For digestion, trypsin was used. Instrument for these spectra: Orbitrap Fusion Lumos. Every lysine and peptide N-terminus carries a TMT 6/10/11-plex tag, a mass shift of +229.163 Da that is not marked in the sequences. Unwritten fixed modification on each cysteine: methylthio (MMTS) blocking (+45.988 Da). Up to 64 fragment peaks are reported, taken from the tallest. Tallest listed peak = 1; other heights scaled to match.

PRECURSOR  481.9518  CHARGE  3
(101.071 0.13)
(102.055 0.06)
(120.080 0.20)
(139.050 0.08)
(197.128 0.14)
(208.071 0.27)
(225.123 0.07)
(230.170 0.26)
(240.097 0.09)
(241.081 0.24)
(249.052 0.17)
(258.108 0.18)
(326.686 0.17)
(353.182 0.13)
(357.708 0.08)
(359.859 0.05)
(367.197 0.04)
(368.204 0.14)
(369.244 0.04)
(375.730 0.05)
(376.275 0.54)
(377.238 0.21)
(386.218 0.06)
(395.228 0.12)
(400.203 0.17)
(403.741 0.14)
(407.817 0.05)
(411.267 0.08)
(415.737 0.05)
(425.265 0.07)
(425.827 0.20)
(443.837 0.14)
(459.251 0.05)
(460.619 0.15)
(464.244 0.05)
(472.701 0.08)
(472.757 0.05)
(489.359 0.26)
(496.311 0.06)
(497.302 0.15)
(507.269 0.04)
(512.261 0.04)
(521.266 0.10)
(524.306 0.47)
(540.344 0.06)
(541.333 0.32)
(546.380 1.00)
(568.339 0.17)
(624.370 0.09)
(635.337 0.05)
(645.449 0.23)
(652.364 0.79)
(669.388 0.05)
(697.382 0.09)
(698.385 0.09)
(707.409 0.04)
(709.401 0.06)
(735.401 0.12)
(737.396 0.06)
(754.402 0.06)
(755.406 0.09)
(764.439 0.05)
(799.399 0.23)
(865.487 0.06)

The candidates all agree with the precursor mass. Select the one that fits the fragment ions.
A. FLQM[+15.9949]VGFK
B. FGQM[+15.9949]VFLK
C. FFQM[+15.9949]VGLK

Answer: C (FFQM[+15.9949]VGLK).

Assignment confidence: 99%
Assigned peaks:
imm. Q 101.071
imm. F 120.080
whole tag 230.170
y1 376.275
b1 377.238
prec-64^3 460.619
y2 489.359
a2 496.311
b2 524.306
y3 546.380
a3 624.370
b3-17 635.337
y4 645.449
b3 652.364
b4-64 735.401
b4 799.399